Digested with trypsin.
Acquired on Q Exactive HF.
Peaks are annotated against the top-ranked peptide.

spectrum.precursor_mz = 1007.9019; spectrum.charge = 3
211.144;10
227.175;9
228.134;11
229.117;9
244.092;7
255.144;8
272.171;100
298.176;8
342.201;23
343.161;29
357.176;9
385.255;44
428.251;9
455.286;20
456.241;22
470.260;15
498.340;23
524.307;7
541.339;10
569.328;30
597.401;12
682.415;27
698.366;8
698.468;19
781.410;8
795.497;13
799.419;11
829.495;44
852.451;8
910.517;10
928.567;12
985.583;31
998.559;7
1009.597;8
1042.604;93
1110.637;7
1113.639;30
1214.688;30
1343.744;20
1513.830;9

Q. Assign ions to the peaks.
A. {"272.171": "y2+ +PR", "385.255": "y3+ +I", "498.340": "y4+ +L", "597.401": "y5+ +V", "829.495": "y7+ +MT", "928.567": "y8+ +V", "985.583": "y9+ +G", "1042.604": "y10+ +G", "1113.639": "y11+ +A", "1214.688": "y12+ +T", "1343.744": "y13+ +E", "1513.830": "y15+ +GL", "228.134": "b2+ +VQ", "343.161": "b3+ +D", "456.241": "b4+ +L", "569.328": "b5+ +L", "682.415": "b6+ +L", "795.497": "b7+ +L", "910.517": "b8+ +D", "1009.597": "b9+ +V", "1110.637": "b10+ +T", "255.144": "y2-NH3+", "428.251": "a4+", "211.144": "int PL", "227.175": "int LL", "229.117": "int DL", "244.092": "int QD", "298.176": "int VTP", "342.201": "int DLL", "357.176": "int QDL", "455.286": "int DLLL", "470.260": "int QDLL"}

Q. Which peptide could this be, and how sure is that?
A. VQDLLLLDVTPLSTGLETAGGVMTVLIPR
Estimated confidence: 0.99

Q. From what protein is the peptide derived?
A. Uncharacterized protein (LOC100812707, A0A0R4J4D6), residues 394 to 422.

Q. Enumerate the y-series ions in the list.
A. y2, y3, y4, y5, y7, y8, y9, y10, y11, y12, y13 and y15.

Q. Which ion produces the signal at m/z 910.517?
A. m/z 910.517 is b8+: the first 8 residues (VQDLLLLD), charge 1+.

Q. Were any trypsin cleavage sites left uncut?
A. None were missed.